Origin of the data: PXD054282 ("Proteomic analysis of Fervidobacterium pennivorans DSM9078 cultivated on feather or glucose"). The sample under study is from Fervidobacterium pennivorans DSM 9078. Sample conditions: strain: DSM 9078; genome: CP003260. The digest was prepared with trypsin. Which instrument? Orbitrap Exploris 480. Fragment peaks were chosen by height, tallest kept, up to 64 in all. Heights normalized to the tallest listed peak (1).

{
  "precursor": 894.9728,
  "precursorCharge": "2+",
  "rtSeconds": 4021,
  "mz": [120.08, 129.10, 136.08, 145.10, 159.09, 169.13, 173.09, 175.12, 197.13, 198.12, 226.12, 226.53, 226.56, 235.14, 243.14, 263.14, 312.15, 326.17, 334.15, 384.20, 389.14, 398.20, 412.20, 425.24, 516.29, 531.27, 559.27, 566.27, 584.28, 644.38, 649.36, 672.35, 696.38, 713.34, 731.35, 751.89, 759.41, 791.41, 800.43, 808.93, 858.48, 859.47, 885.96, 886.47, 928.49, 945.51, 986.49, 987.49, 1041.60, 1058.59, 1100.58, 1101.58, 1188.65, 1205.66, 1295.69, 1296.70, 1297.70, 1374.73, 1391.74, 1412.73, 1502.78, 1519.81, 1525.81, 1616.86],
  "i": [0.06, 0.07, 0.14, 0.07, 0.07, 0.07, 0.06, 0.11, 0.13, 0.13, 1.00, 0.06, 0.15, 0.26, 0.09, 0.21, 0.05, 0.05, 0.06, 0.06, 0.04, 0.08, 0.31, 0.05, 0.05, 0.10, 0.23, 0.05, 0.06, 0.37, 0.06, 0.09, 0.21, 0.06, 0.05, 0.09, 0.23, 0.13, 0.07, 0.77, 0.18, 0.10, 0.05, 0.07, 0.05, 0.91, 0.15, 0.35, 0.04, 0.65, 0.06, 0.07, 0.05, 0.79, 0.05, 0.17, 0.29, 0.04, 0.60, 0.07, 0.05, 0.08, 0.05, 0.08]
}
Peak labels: [(120.08, "immonium F"), (145.10, "a2"), (159.09, "immonium W"), (173.09, "b2"), (175.12, "y1"), (198.12, "PQ-CO internal"), (226.12, "PQ internal"), (243.14, "KN internal"), (334.15, "WF internal"), (398.20, "b4"), (412.20, "PQW internal"), (516.29, "y4"), (559.27, "PQWF internal"), (566.27, "b5-H2O"), (584.28, "b5"), (644.38, "y5"), (672.35, "PQWFI internal"), (696.38, "y11^2+"), (713.34, "b6-H2O"), (731.35, "b6"), (751.89, "y12-NH3^2+"), (759.41, "y6"), (800.43, "y13-NH3^2+"), (808.93, "y13^2+"), (858.48, "y7"), (885.96, "precursor-H2O^2+"), (886.47, "precursor-NH3^2+"), (928.49, "y8-NH3"), (945.51, "y8"), (1058.59, "y9"), (1188.65, "y10-NH3"), (1205.66, "y10"), (1374.73, "y11-NH3"), (1391.74, "y11"), (1502.78, "y12-NH3"), (1519.81, "y12"), (1616.86, "y13")]
Leading candidate: ATPQWFISVDKNNLR (prob. 99%)
Error: -0.5 ppm | Share of listed intensity explained: 72% | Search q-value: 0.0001 | Taxon: Fervidobacterium pennivorans | Neutral mass: 1787.931 Da